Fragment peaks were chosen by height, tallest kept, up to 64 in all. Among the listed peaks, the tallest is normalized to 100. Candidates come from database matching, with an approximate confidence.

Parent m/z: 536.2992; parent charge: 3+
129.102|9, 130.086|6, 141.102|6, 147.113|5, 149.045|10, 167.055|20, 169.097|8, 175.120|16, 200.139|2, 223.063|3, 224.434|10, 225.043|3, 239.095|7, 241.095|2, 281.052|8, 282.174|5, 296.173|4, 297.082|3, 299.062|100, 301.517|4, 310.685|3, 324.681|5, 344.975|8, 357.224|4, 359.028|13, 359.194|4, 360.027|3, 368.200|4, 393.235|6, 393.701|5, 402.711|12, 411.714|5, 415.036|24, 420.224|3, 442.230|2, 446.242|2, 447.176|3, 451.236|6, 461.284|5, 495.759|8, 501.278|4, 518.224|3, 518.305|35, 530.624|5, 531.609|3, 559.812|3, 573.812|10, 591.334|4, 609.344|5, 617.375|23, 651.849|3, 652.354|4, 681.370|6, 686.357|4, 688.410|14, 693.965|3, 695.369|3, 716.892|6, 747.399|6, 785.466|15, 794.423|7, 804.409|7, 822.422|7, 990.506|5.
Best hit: ISRPHGSSPAVGSAKR
ID confidence: 99%
Mods: none
Intensity explained: 46%
Bond coverage: 11 of 15
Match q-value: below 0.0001
Precursor neutral mass: 1605.876 Da
Assignments: 175.12 [y(1)], 461.28 [y(4)], 518.31 [y(5)], 617.38 [y(6)], 688.41 [y(7)], 785.47 [y(8)], 393.24 [y(8)++], 747.40 [y(15)++], 357.22 [b(3)], 591.33 [b(5)], 296.17 [b(5)++], 324.68 [b(6)++], 368.20 [b(7)++], 822.42 [b(8)], 411.71 [b(8)++], 990.51 [b(10)], 495.76 [b(10)++], 573.81 [b(12)++], 716.89 [b(15)++], 501.28 [y(5)-NH3], 695.37 [y(14)-NH3++], 359.19 [b(7)-H2O++], 804.41 [b(8)-H2O], 402.71 [b(8)-H2O++], 451.24 [b(9)-H2O++], 794.42 [a(8)], 530.62 [parent-NH3+++], 141.10 [int PA-CO], 169.10 [int PA], 200.14 [int AK]

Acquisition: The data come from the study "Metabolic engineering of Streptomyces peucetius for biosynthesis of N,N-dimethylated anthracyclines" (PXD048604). Sampled organism(s): Streptomyces peucetius subsp. caesius. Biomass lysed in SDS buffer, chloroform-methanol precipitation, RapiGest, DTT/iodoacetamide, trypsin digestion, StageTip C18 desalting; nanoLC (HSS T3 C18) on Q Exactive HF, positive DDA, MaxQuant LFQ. The enzyme used for digestion was trypsin. Fragmentation was carried out by HCD, with Q Exactive HF as the instrument.